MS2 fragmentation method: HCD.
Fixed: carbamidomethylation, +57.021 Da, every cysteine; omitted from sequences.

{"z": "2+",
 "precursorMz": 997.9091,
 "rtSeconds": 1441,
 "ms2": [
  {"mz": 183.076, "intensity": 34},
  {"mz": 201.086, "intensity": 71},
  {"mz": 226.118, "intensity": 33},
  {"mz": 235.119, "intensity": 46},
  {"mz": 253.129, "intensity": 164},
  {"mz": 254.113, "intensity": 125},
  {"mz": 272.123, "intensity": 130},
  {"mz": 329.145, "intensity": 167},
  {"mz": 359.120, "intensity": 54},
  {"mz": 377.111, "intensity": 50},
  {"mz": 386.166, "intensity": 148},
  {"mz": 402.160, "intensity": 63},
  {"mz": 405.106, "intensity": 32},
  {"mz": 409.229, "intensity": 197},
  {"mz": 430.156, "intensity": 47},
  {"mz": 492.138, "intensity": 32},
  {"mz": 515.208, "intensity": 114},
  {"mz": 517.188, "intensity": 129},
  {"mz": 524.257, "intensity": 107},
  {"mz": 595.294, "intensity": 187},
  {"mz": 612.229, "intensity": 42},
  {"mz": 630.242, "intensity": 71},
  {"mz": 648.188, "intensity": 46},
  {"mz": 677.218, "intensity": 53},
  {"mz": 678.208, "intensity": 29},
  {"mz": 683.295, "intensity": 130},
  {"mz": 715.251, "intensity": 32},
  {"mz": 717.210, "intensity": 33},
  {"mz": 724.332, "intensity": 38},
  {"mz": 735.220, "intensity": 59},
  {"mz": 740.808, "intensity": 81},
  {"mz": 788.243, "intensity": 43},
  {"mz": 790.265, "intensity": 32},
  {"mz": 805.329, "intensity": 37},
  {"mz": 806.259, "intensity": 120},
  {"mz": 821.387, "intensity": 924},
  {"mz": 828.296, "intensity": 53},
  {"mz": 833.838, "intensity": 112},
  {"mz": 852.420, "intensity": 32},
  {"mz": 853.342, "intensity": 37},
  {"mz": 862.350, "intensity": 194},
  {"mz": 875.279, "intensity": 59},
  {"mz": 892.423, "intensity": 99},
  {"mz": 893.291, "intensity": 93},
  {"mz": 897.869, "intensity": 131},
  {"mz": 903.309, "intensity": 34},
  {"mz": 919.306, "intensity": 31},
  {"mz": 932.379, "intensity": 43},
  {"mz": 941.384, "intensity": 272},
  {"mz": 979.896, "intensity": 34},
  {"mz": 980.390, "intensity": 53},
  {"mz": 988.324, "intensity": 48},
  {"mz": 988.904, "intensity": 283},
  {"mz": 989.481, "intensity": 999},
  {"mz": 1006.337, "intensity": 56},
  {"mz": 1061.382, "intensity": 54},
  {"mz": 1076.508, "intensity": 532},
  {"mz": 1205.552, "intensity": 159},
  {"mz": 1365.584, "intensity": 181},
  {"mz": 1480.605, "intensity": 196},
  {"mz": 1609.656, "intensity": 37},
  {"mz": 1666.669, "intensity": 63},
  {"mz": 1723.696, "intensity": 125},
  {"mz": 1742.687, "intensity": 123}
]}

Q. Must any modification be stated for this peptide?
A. Yes (acetylation on the N-terminus).

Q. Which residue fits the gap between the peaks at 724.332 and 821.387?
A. Peak-to-peak difference 97.055; matches proline (P), residue mass 97.053.

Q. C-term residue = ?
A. Residue: histidine (H).

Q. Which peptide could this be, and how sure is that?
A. [Acetyl]-ASAGGEDCESPAPEADRPH [99%]

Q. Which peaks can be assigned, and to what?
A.
183.076,b2-H2O
201.086,b2
235.119,y2-H2O
253.129,y2
254.113,b3-H2O
272.123,b3
329.145,b4
359.120,internal GGED
377.111,internal CES
386.166,b5
405.106,internal EDC
409.229,y3
492.138,internal DCES
515.208,b6
524.257,y4
595.294,y5
612.229,b7-H2O
683.295,y12^2
724.332,y6
740.808,y13^2
790.265,b8
805.329,y14^2
821.387,y7
833.838,y15^2
853.342,y16-H2O^2
862.350,y16^2
892.423,y8
897.869,y17^2
919.306,b9
932.379,y18-H2O^2
941.384,y18^2
988.324,b10-H2O
988.904,p-H2O^2
989.481,y9
1006.337,b10
1076.508,y10
1205.552,y11
1365.584,y12
1480.605,y13
1609.656,y14
1666.669,y15
1723.696,y16
1742.687,b17

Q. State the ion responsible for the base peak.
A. Assignment for m/z 989.481: y9, i.e. the last 9 residues (PAPEADRPH), charge 1+.